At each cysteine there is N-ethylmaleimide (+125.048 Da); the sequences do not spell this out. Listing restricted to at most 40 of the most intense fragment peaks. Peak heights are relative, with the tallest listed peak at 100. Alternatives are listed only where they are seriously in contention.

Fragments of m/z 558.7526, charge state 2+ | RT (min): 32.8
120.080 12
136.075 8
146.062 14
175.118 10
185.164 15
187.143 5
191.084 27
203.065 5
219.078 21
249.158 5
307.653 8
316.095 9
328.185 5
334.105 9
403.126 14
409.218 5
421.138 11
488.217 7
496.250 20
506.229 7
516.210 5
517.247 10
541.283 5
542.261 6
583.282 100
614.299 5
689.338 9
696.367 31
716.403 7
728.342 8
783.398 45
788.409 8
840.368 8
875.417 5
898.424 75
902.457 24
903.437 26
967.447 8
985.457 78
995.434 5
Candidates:
#1 MSDSISSAYR | very strong, 99%
Calculated mass: 1115.4917 Da
Precursor error: -1.0 ppm
Intensity explained: 70%
Cleavages seen: 8 of 9
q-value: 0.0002
Residues whose order the peaks leave open: A8-Y9
Ion assignments: y(5)+ (583.282) | y(9)+ (985.457) | y(8)+ (898.424) | y(7)+ (783.398) | y(6)+ (696.367) | a(2)+ (191.084) | b(2)+ (219.078) | y(4)+ (496.250) | b(4)-H2O+ (403.126) | b(4)+ (421.138) | y(1)+ (175.118) | b(3)-H2O+ (316.095) | b(3)+ (334.105) | Y immonium (136.075) | y(9)-H2O+ (967.447) | SD internal (203.065) | b(5)-H2O+ (516.210) | y(3)+ (409.218)

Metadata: The study's record names Yarrowia lipolytica and Rhodotorula toruloides. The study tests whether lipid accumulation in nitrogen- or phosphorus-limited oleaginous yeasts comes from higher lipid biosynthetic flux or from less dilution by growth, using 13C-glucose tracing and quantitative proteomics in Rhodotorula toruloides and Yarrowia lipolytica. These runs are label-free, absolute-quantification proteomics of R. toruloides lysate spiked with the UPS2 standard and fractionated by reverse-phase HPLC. The sample: strain: IFO0880; material: cells; method: label-free data-dependent acquisition, Orbitrap Fusion Lumos. The protein sample was treated with trypsin for digestion. Acquired with HCD fragmentation.